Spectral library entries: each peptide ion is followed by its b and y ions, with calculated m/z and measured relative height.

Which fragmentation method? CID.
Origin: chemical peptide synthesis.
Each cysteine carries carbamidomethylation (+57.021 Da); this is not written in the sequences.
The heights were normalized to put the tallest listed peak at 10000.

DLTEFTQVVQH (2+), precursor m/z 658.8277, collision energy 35
m/z=229.118 | ab=903 | assignment=b2+
m/z=284.135 | ab=1359 | assignment=y2+
m/z=305.669 | ab=3 | assignment=y5++
m/z=330.166 | ab=1534 | assignment=b3+
m/z=356.193 | ab=1037 | assignment=y6++
m/z=383.204 | ab=6475 | assignment=y3+
m/z=429.727 | ab=199 | assignment=y7++
m/z=459.209 | ab=1592 | assignment=b4+
m/z=482.272 | ab=4929 | assignment=y4+
m/z=494.248 | ab=148 | assignment=y8++
m/z=544.772 | ab=8677 | assignment=y9++
m/z=601.314 | ab=259 | assignment=y10++
m/z=606.277 | ab=3406 | assignment=b5+
m/z=610.331 | ab=3894 | assignment=y5+
m/z=707.325 | ab=2120 | assignment=b6+
m/z=711.378 | ab=8804 | assignment=y6+
m/z=835.383 | ab=2137 | assignment=b7+
m/z=858.447 | ab=10000 | assignment=y7+
m/z=934.452 | ab=6201 | assignment=b8+
m/z=987.489 | ab=4050 | assignment=y8+
m/z=1033.520 | ab=2286 | assignment=b9+
m/z=1088.537 | ab=2295 | assignment=y9+
m/z=1161.579 | ab=746 | assignment=b10+

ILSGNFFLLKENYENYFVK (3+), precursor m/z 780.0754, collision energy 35
m/z=227.175 | ab=1460 | assignment=b2+
m/z=246.181 | ab=179 | assignment=y2+
m/z=314.207 | ab=553 | assignment=b3+
m/z=371.229 | ab=150 | assignment=b4+
m/z=393.250 | ab=624 | assignment=y3+
m/z=400.203 | ab=37 | assignment=y6++
m/z=481.735 | ab=180 | assignment=y7++
m/z=485.272 | ab=370 | assignment=b5+
m/z=538.756 | ab=164 | assignment=y8++
m/z=556.313 | ab=459 | assignment=y4+
m/z=567.340 | ab=89 | assignment=b10++
m/z=603.277 | ab=367 | assignment=y9++
m/z=632.340 | ab=1070 | assignment=b6+
m/z=667.325 | ab=3018 | assignment=y10++
m/z=670.356 | ab=1411 | assignment=y5+
m/z=688.882 | ab=778 | assignment=b12++
m/z=723.867 | ab=2793 | assignment=y11++
m/z=770.414 | ab=320 | assignment=b13++
m/z=779.409 | ab=16 | assignment=b7+
m/z=799.398 | ab=2747 | assignment=y6+
m/z=834.935 | ab=160 | assignment=b14++
m/z=853.943 | ab=7686 | assignment=y13++
m/z=892.493 | ab=882 | assignment=b8+
m/z=962.462 | ab=1827 | assignment=y7+
m/z=973.488 | ab=323 | assignment=b16++
m/z=984.499 | ab=3242 | assignment=y15++
m/z=1005.577 | ab=1454 | assignment=b9+
m/z=1013.009 | ab=7559 | assignment=y16++
m/z=1056.526 | ab=634 | assignment=y17++
m/z=1076.505 | ab=1266 | assignment=y8+
m/z=1096.557 | ab=1025 | assignment=b18++
m/z=1113.068 | ab=10000 | assignment=y18++
m/z=1133.672 | ab=257 | assignment=b10+
m/z=1205.547 | ab=1554 | assignment=y9+
m/z=1262.714 | ab=145 | assignment=b11+
m/z=1333.642 | ab=281 | assignment=y10+
m/z=1376.757 | ab=45 | assignment=b12+
m/z=1446.726 | ab=120 | assignment=y11+
m/z=1539.821 | ab=23 | assignment=b13+
m/z=1559.810 | ab=58 | assignment=y12+
m/z=1668.863 | ab=8 | assignment=b14+
m/z=1706.879 | ab=6 | assignment=y13+
m/z=1782.906 | ab=5 | assignment=b15+
m/z=1853.947 | ab=9 | assignment=y14+

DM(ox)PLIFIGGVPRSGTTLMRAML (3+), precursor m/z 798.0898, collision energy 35
m/z=263.070 | ab=270 | assignment=b2+
m/z=263.142 | ab=270 | assignment=y2+
m/z=311.164 | ab=16 | assignment=y5++
m/z=334.180 | ab=16 | assignment=y3+
m/z=360.122 | ab=56 | assignment=b3+
m/z=418.230 | ab=37 | assignment=y7++
m/z=473.206 | ab=448 | assignment=b4+
m/z=490.281 | ab=46 | assignment=y4+
m/z=497.265 | ab=82 | assignment=y9++
m/z=586.291 | ab=538 | assignment=b5+
m/z=621.321 | ab=99 | assignment=y5+
m/z=667.358 | ab=1254 | assignment=y12++
m/z=700.374 | ab=145 | assignment=b13++
m/z=716.892 | ab=574 | assignment=y13++
m/z=728.884 | ab=50 | assignment=b14++
m/z=733.359 | ab=1296 | assignment=b6+
m/z=734.405 | ab=333 | assignment=y6+
m/z=745.403 | ab=643 | assignment=y14++
m/z=773.913 | ab=2257 | assignment=y15++
m/z=779.408 | ab=1504 | assignment=b15++
m/z=830.455 | ab=1141 | assignment=y16++
m/z=835.453 | ab=100 | assignment=y7+
m/z=846.443 | ab=401 | assignment=b7+
m/z=886.474 | ab=150 | assignment=b17++
m/z=903.990 | ab=2974 | assignment=y17++
m/z=936.501 | ab=147 | assignment=y8+
m/z=951.994 | ab=175 | assignment=b18++
m/z=960.486 | ab=2365 | assignment=b9+
m/z=960.531 | ab=2365 | assignment=y18++
m/z=993.522 | ab=78 | assignment=y9+
m/z=1017.074 | ab=306 | assignment=y19++
m/z=1059.554 | ab=228 | assignment=b10+
m/z=1065.564 | ab=10000 | assignment=b20++
m/z=1065.600 | ab=10000 | assignment=y20++
m/z=1080.554 | ab=392 | assignment=y10+
m/z=1131.084 | ab=263 | assignment=b21++
m/z=1156.607 | ab=29 | assignment=b11+
m/z=1236.655 | ab=49 | assignment=y11+
m/z=1312.708 | ab=27 | assignment=b12+
m/z=1333.708 | ab=44 | assignment=y12+
m/z=1399.740 | ab=4 | assignment=b13+
m/z=1546.819 | ab=6 | assignment=y15+

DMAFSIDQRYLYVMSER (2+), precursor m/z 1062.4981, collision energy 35
m/z=304.162 | ab=24 | assignment=y2+
m/z=391.194 | ab=131 | assignment=y3+
m/z=465.180 | ab=114 | assignment=b4+
m/z=522.234 | ab=351 | assignment=y4+
m/z=530.760 | ab=19 | assignment=y8++
m/z=532.745 | ab=66 | assignment=b9++
m/z=552.212 | ab=49 | assignment=b5+
m/z=608.811 | ab=17 | assignment=y9++
m/z=614.277 | ab=83 | assignment=b10++
m/z=621.302 | ab=425 | assignment=y5+
m/z=665.296 | ab=653 | assignment=b6+
m/z=672.840 | ab=9692 | assignment=y10++
m/z=730.354 | ab=155 | assignment=y11++
m/z=752.350 | ab=196 | assignment=b12++
m/z=780.323 | ab=146 | assignment=b7+
m/z=784.366 | ab=715 | assignment=y6+
m/z=830.412 | ab=340 | assignment=y13++
m/z=867.405 | ab=453 | assignment=b14++
m/z=897.450 | ab=5820 | assignment=y7+
m/z=903.946 | ab=499 | assignment=y14++
m/z=908.382 | ab=162 | assignment=b8+
m/z=910.921 | ab=44 | assignment=b15++
m/z=939.464 | ab=499 | assignment=y15++
m/z=975.442 | ab=139 | assignment=b16++
m/z=1004.985 | ab=10000 | assignment=y16++
m/z=1216.614 | ab=175 | assignment=y9+
m/z=1227.546 | ab=154 | assignment=b10+
m/z=1340.630 | ab=455 | assignment=b11+
m/z=1344.673 | ab=174 | assignment=y10+
m/z=1459.700 | ab=216 | assignment=y11+
m/z=1503.694 | ab=274 | assignment=b12+
m/z=1572.784 | ab=28 | assignment=y12+
m/z=1602.762 | ab=350 | assignment=b13+
m/z=1659.816 | ab=16 | assignment=y13+
m/z=1733.803 | ab=198 | assignment=b14+
m/z=1806.884 | ab=45 | assignment=y14+
m/z=1820.835 | ab=15 | assignment=b15+
m/z=1877.921 | ab=39 | assignment=y15+
m/z=1949.877 | ab=726 | assignment=b16+

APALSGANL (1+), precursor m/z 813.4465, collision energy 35
m/z=240.134 | ab=226 | assignment=b3+
m/z=246.145 | ab=255 | assignment=y2+
m/z=317.182 | ab=72 | assignment=y3+
m/z=353.218 | ab=1191 | assignment=b4+
m/z=374.203 | ab=144 | assignment=y4+
m/z=440.250 | ab=2356 | assignment=b5+
m/z=461.235 | ab=3037 | assignment=y5+
m/z=497.272 | ab=5083 | assignment=b6+
m/z=568.309 | ab=8472 | assignment=b7+
m/z=574.320 | ab=4802 | assignment=y6+
m/z=645.357 | ab=1304 | assignment=y7+
m/z=682.352 | ab=10000 | assignment=b8+
m/z=742.409 | ab=1587 | assignment=y8+

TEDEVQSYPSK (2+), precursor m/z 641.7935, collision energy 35
m/z=231.098 | ab=2018 | assignment=b2+
m/z=234.145 | ab=473 | assignment=y2+
m/z=331.198 | ab=8628 | assignment=y3+
m/z=346.124 | ab=1031 | assignment=b3+
m/z=355.179 | ab=106 | assignment=y6++
m/z=469.235 | ab=5 | assignment=y8++
m/z=475.167 | ab=1564 | assignment=b4+
m/z=494.261 | ab=4072 | assignment=y4+
m/z=526.748 | ab=374 | assignment=y9++
m/z=574.235 | ab=2485 | assignment=b5+
m/z=581.293 | ab=5464 | assignment=y5+
m/z=591.270 | ab=290 | assignment=y10++
m/z=702.294 | ab=1868 | assignment=b6+
m/z=709.352 | ab=6211 | assignment=y6+
m/z=789.326 | ab=1807 | assignment=b7+
m/z=808.420 | ab=3071 | assignment=y7+
m/z=937.463 | ab=1412 | assignment=y8+
m/z=952.389 | ab=5293 | assignment=b8+
m/z=1049.442 | ab=245 | assignment=b9+
m/z=1052.490 | ab=10000 | assignment=y9+
m/z=1136.474 | ab=449 | assignment=b10+
m/z=1181.532 | ab=92 | assignment=y10+

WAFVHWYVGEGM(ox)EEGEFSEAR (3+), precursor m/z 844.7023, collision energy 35
m/z=246.156 | ab=482 | assignment=y2+
m/z=258.124 | ab=202 | assignment=b2+
m/z=375.199 | ab=1185 | assignment=y3+
m/z=398.185 | ab=102 | assignment=y7++
m/z=405.192 | ab=371 | assignment=b3+
m/z=414.203 | ab=275 | assignment=b6++
m/z=462.231 | ab=2803 | assignment=y4+
m/z=495.735 | ab=154 | assignment=b7++
m/z=504.261 | ab=553 | assignment=b4+
m/z=527.228 | ab=324 | assignment=y9++
m/z=545.269 | ab=354 | assignment=b8++
m/z=573.780 | ab=314 | assignment=b9++
m/z=600.745 | ab=1415 | assignment=y10++
m/z=609.299 | ab=5801 | assignment=y5+
m/z=629.256 | ab=2947 | assignment=y11++
m/z=638.301 | ab=838 | assignment=b10++
m/z=641.319 | ab=1111 | assignment=b5+
m/z=666.812 | ab=591 | assignment=b11++
m/z=722.288 | ab=10000 | assignment=y13++
m/z=738.342 | ab=2605 | assignment=y6+
m/z=740.329 | ab=2617 | assignment=b12++
m/z=771.822 | ab=6831 | assignment=y14++
m/z=795.363 | ab=9673 | assignment=y7+
m/z=827.399 | ab=4612 | assignment=b6+
m/z=853.354 | ab=150 | assignment=y15++
m/z=869.372 | ab=4326 | assignment=b14++
m/z=897.883 | ab=960 | assignment=b15++
m/z=924.406 | ab=5015 | assignment=y8+
m/z=946.394 | ab=1093 | assignment=y16++
m/z=962.404 | ab=4817 | assignment=b16++
m/z=990.462 | ab=3445 | assignment=b7+
m/z=1014.923 | ab=895 | assignment=y17++
m/z=1035.938 | ab=4058 | assignment=b17++
m/z=1053.448 | ab=4587 | assignment=y9+
m/z=1064.458 | ab=1289 | assignment=y18++
m/z=1079.454 | ab=1071 | assignment=b18++
m/z=1089.531 | ab=7563 | assignment=b8+
m/z=1146.552 | ab=971 | assignment=b9+
m/z=1173.510 | ab=638 | assignment=y20++
m/z=1200.484 | ab=618 | assignment=y10+
m/z=1257.505 | ab=2053 | assignment=y11+
m/z=1275.595 | ab=2964 | assignment=b10+
m/z=1332.616 | ab=756 | assignment=b11+
m/z=1386.548 | ab=126 | assignment=y12+
m/z=1443.569 | ab=632 | assignment=y13+
m/z=1479.651 | ab=332 | assignment=b12+
m/z=1542.638 | ab=500 | assignment=y14+
m/z=1608.694 | ab=257 | assignment=b13+
m/z=1737.737 | ab=77 | assignment=b14+

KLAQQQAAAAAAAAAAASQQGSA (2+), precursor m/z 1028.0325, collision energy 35
m/z=313.223 | ab=126 | assignment=b3+
m/z=362.167 | ab=1017 | assignment=y4+
m/z=441.282 | ab=242 | assignment=b4+
m/z=490.226 | ab=770 | assignment=y5+
m/z=562.315 | ab=193 | assignment=b12++
m/z=569.341 | ab=1205 | assignment=b5+
m/z=577.258 | ab=2666 | assignment=y6+
m/z=597.833 | ab=411 | assignment=b13++
m/z=633.352 | ab=894 | assignment=b14++
m/z=648.295 | ab=3020 | assignment=y7+
m/z=668.870 | ab=1664 | assignment=b15++
m/z=697.399 | ab=1194 | assignment=b6+
m/z=704.389 | ab=1063 | assignment=b16++
m/z=719.332 | ab=4219 | assignment=y8+
m/z=739.907 | ab=728 | assignment=b17++
m/z=768.436 | ab=2671 | assignment=b7+
m/z=783.423 | ab=435 | assignment=b18++
m/z=790.369 | ab=5229 | assignment=y9+
m/z=839.473 | ab=4834 | assignment=b8+
m/z=847.453 | ab=748 | assignment=b19++
m/z=861.406 | ab=5068 | assignment=y10+
m/z=910.510 | ab=6616 | assignment=b9+
m/z=911.482 | ab=5439 | assignment=b20++
m/z=932.443 | ab=5176 | assignment=y11+
m/z=939.993 | ab=1956 | assignment=b21++
m/z=981.548 | ab=8179 | assignment=b10+
m/z=983.509 | ab=2935 | assignment=b22++
m/z=1003.480 | ab=4607 | assignment=y12+
m/z=1052.585 | ab=7456 | assignment=b11+
m/z=1074.517 | ab=3398 | assignment=y13+
m/z=1123.622 | ab=9424 | assignment=b12+
m/z=1145.555 | ab=2471 | assignment=y14+
m/z=1194.659 | ab=10000 | assignment=b13+
m/z=1216.592 | ab=1952 | assignment=y15+
m/z=1265.696 | ab=9756 | assignment=b14+
m/z=1287.629 | ab=1165 | assignment=y16+
m/z=1336.733 | ab=9697 | assignment=b15+
m/z=1358.666 | ab=613 | assignment=y17+
m/z=1407.770 | ab=8008 | assignment=b16+
m/z=1478.807 | ab=7563 | assignment=b17+
m/z=1486.724 | ab=494 | assignment=y18+
m/z=1565.839 | ab=1929 | assignment=b18+
m/z=1614.783 | ab=295 | assignment=y19+
m/z=1693.898 | ab=1559 | assignment=b19+
m/z=1742.842 | ab=475 | assignment=y20+
m/z=1813.879 | ab=216 | assignment=y21+
m/z=1926.963 | ab=9 | assignment=y22+

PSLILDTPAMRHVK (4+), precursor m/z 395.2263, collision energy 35
m/z=128.418 | ab=85 | assignment=y3+++
m/z=147.113 | ab=338 | assignment=y1+
m/z=185.092 | ab=726 | assignment=b2+
m/z=192.124 | ab=1965 | assignment=y3++
m/z=224.132 | ab=65 | assignment=y5+++
m/z=246.181 | ab=328 | assignment=y2+
m/z=270.174 | ab=153 | assignment=y4++
m/z=280.162 | ab=1476 | assignment=y7+++
m/z=298.176 | ab=1213 | assignment=b3+
m/z=313.845 | ab=3164 | assignment=y8+++
m/z=352.187 | ab=1567 | assignment=y9+++
m/z=371.213 | ab=2177 | assignment=y6++
m/z=383.240 | ab=2527 | assignment=y3+
m/z=389.882 | ab=2063 | assignment=y10+++
m/z=411.260 | ab=10000 | assignment=b4+
m/z=419.739 | ab=5894 | assignment=y7++
m/z=427.576 | ab=138 | assignment=y11+++
m/z=444.908 | ab=299 | assignment=b12+++
m/z=465.271 | ab=311 | assignment=y12+++
m/z=470.263 | ab=3945 | assignment=y8++
m/z=494.282 | ab=377 | assignment=y13+++
m/z=524.344 | ab=880 | assignment=b5+
m/z=527.777 | ab=7959 | assignment=y9++
m/z=539.341 | ab=98 | assignment=y4+
m/z=584.319 | ab=1305 | assignment=y10++
m/z=598.329 | ab=24 | assignment=b11++
m/z=639.371 | ab=1290 | assignment=b6+
m/z=670.382 | ab=22 | assignment=y5+
m/z=740.419 | ab=123 | assignment=b7+
m/z=741.419 | ab=57 | assignment=y6+
m/z=838.472 | ab=17 | assignment=y7+

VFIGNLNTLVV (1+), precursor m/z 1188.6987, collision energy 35
m/z=431.286 | ab=61 | assignment=y4+
m/z=531.293 | ab=132 | assignment=b5+
m/z=545.329 | ab=247 | assignment=y5+
m/z=644.377 | ab=445 | assignment=b6+
m/z=658.413 | ab=327 | assignment=y6+
m/z=758.420 | ab=545 | assignment=b7+
m/z=772.456 | ab=79 | assignment=y7+
m/z=859.467 | ab=1393 | assignment=b8+
m/z=942.562 | ab=1140 | assignment=y9+
m/z=972.551 | ab=4580 | assignment=b9+
m/z=1071.620 | ab=10000 | assignment=b10+
m/z=1089.630 | ab=180 | assignment=y10+

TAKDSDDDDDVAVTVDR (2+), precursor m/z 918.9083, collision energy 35
m/z=290.146 | ab=412 | assignment=y2+
m/z=301.187 | ab=253 | assignment=b3+
m/z=389.214 | ab=883 | assignment=y3+
m/z=416.214 | ab=1759 | assignment=b4+
m/z=482.181 | ab=43 | assignment=b9++
m/z=490.262 | ab=8491 | assignment=y4+
m/z=495.249 | ab=63 | assignment=y9++
m/z=503.246 | ab=610 | assignment=b5+
m/z=539.694 | ab=55 | assignment=b10++
m/z=552.762 | ab=13 | assignment=y10++
m/z=589.228 | ab=3098 | assignment=b11++
m/z=589.330 | ab=3098 | assignment=y5+
m/z=610.276 | ab=105 | assignment=y11++
m/z=618.273 | ab=2859 | assignment=b6+
m/z=660.367 | ab=6631 | assignment=y6+
m/z=674.281 | ab=57 | assignment=b13++
m/z=711.305 | ab=98 | assignment=y13++
m/z=724.805 | ab=61 | assignment=b14++
m/z=733.300 | ab=2532 | assignment=b7+
m/z=759.436 | ab=6118 | assignment=y7+
m/z=768.818 | ab=77 | assignment=y14++
m/z=774.339 | ab=103 | assignment=b15++
m/z=832.866 | ab=10000 | assignment=y15++
m/z=848.327 | ab=2524 | assignment=b8+
m/z=868.384 | ab=1458 | assignment=y16++
m/z=874.463 | ab=5225 | assignment=y8+
m/z=963.354 | ab=2460 | assignment=b9+
m/z=989.490 | ab=5034 | assignment=y9+
m/z=1078.381 | ab=3325 | assignment=b10+
m/z=1104.517 | ab=5786 | assignment=y10+
m/z=1177.449 | ab=2434 | assignment=b11+
m/z=1219.544 | ab=7124 | assignment=y11+
m/z=1248.486 | ab=1558 | assignment=b12+
m/z=1334.571 | ab=2588 | assignment=y12+
m/z=1347.555 | ab=5400 | assignment=b13+
m/z=1421.603 | ab=5225 | assignment=y13+
m/z=1448.602 | ab=710 | assignment=b14+
m/z=1536.630 | ab=6099 | assignment=y14+
m/z=1547.671 | ab=577 | assignment=b15+
m/z=1662.698 | ab=1755 | assignment=b16+
m/z=1664.725 | ab=294 | assignment=y15+
m/z=1735.762 | ab=3 | assignment=y16+

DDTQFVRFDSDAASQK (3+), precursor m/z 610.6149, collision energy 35
m/z=217.124 | ab=349 | assignment=y4++
m/z=231.061 | ab=740 | assignment=b2+
m/z=275.171 | ab=346 | assignment=y2+
m/z=310.156 | ab=284 | assignment=y6++
m/z=332.109 | ab=2457 | assignment=b3+
m/z=362.203 | ab=1158 | assignment=y3+
m/z=411.185 | ab=545 | assignment=y8++
m/z=431.706 | ab=1203 | assignment=b7++
m/z=433.241 | ab=1746 | assignment=y4+
m/z=460.167 | ab=1041 | assignment=b4+
m/z=484.720 | ab=1072 | assignment=y9++
m/z=504.278 | ab=2307 | assignment=y5+
m/z=505.241 | ab=1368 | assignment=b8++
m/z=562.754 | ab=7310 | assignment=b9++
m/z=562.770 | ab=7310 | assignment=y10++
m/z=612.304 | ab=187 | assignment=y11++
m/z=619.305 | ab=1719 | assignment=y6+
m/z=663.784 | ab=2351 | assignment=b11++
m/z=685.839 | ab=10000 | assignment=y12++
m/z=699.302 | ab=3538 | assignment=b12++
m/z=706.304 | ab=6211 | assignment=b6+
m/z=706.337 | ab=6211 | assignment=y7+
m/z=734.821 | ab=3120 | assignment=b13++
m/z=749.868 | ab=5200 | assignment=y13++
m/z=778.337 | ab=1586 | assignment=b14++
m/z=800.392 | ab=5610 | assignment=y14++
m/z=821.364 | ab=2120 | assignment=y8+
m/z=842.366 | ab=3037 | assignment=b15++
m/z=862.405 | ab=1277 | assignment=b7+
m/z=968.432 | ab=859 | assignment=y9+
m/z=1009.474 | ab=447 | assignment=b8+
m/z=1124.501 | ab=212 | assignment=b9+
m/z=1124.533 | ab=212 | assignment=y10+
m/z=1211.533 | ab=40 | assignment=b10+
m/z=1326.560 | ab=16 | assignment=b11+
m/z=1370.670 | ab=27 | assignment=y12+
m/z=1397.597 | ab=9 | assignment=b12+
m/z=1599.776 | ab=14 | assignment=y14+

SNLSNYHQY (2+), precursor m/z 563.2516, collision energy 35
m/z=182.081 | ab=245 | assignment=y1+
m/z=202.082 | ab=3433 | assignment=b2+
m/z=305.635 | ab=2 | assignment=y4++
m/z=310.140 | ab=361 | assignment=y2+
m/z=315.166 | ab=2397 | assignment=b3+
m/z=362.656 | ab=21 | assignment=y5++
m/z=402.198 | ab=905 | assignment=b4+
m/z=406.172 | ab=40 | assignment=y6++
m/z=408.685 | ab=44 | assignment=b7++
m/z=447.199 | ab=3594 | assignment=y3+
m/z=462.714 | ab=1519 | assignment=y7++
m/z=472.715 | ab=542 | assignment=b8++
m/z=516.241 | ab=549 | assignment=b5+
m/z=519.736 | ab=345 | assignment=y8++
m/z=610.262 | ab=3125 | assignment=y4+
m/z=679.305 | ab=1019 | assignment=b6+
m/z=724.305 | ab=4109 | assignment=y5+
m/z=811.337 | ab=10000 | assignment=y6+
m/z=816.363 | ab=395 | assignment=b7+
m/z=924.421 | ab=5020 | assignment=y7+
m/z=944.422 | ab=468 | assignment=b8+
m/z=1038.464 | ab=19 | assignment=y8+